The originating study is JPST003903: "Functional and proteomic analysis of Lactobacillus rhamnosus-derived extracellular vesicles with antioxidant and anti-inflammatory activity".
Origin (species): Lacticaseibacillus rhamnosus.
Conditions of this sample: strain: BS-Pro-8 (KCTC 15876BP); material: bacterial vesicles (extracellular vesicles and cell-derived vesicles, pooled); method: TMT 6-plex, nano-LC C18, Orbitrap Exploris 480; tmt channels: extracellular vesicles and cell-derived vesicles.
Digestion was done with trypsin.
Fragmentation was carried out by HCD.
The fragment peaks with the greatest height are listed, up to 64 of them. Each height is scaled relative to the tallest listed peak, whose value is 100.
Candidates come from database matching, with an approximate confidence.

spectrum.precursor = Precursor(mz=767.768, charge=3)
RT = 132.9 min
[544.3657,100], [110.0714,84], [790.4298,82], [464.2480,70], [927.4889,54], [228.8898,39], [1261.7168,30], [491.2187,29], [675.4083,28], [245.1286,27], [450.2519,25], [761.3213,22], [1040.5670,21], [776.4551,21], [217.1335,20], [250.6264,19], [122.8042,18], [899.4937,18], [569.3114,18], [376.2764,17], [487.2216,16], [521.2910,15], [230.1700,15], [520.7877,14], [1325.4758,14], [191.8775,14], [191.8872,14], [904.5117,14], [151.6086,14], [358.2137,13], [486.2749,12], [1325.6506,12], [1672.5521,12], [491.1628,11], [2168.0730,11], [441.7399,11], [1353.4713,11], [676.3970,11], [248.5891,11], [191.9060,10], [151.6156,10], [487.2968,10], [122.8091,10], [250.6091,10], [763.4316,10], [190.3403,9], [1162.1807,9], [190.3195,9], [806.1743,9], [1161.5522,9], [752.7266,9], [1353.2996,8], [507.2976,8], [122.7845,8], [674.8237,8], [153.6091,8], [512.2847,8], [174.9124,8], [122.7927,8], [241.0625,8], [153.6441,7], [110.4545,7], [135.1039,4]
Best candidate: (+229.16)-FVEANHIPFIQTMPAK(+229.16)
How sure: firm, 99%
Runners-up: n/a
Modifications: a TMT 6/10/11-plex tag on the N-terminus and a TMT 6/10/11-plex tag on K16
Theoretical neutral mass: 2300.2757 Da
Bonds covered: 9 of 15
Identified fragments: 544.3657 is y3+; 110.0714 is Imm-H; 790.4298 is b5+; 464.2480 is b6++; 927.4889 is b6+; 1261.7168 is y9+; 675.4083 is y4+; 245.1286 is internal-PF; 1040.5670 is b7+; 776.4551 is y5+; 217.1335 is internal-PF-CO; 899.4937 is a6+; 569.3114 is b8++; 376.2764 is y1+; 521.2910 is b7++ isotope; 230.1700 is intact tag; 520.7877 is b7++; 904.5117 is y6+; 358.2137 is internal-IPF; 486.2749 is internal-PFIQ